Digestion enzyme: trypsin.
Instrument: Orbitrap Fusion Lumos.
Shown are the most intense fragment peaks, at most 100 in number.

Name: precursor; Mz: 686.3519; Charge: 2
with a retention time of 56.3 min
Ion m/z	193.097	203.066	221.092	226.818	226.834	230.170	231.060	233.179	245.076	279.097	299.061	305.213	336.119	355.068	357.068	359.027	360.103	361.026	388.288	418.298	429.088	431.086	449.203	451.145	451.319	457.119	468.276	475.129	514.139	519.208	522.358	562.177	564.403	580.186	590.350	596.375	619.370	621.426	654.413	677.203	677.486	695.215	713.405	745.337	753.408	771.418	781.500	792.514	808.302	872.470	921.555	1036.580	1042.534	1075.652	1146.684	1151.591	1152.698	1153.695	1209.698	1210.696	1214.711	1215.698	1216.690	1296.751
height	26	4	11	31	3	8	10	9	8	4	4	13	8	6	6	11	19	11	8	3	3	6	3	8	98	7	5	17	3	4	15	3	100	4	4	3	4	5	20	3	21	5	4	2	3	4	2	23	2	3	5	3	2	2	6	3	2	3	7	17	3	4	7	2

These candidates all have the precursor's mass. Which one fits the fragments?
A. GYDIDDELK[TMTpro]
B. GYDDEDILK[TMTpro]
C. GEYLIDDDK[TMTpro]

The answer is GYDDEDILK[TMTpro], option B. Matches among the b and y ions: 8 for A, 12 for B and 1 for C.

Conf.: 0.99
Fragment annotation:
193.097 → a(2)
203.066 → internal DD-CO
221.092 → b(2)
231.060 → internal DD
245.076 → internal DE
279.097 → internal YD
305.213 → intact tag
336.119 → b(3)
360.103 → internal DDE
451.145 → b(4)
451.319 → y(1)
475.129 → internal DDED
562.177 → b(5)-H2O
564.403 → y(2)
580.186 → b(5)
677.203 → b(6)-H2O
677.486 → y(3)
695.215 → b(6)
792.514 → y(4)
808.302 → b(7)
921.555 → y(5)
1036.580 → y(6)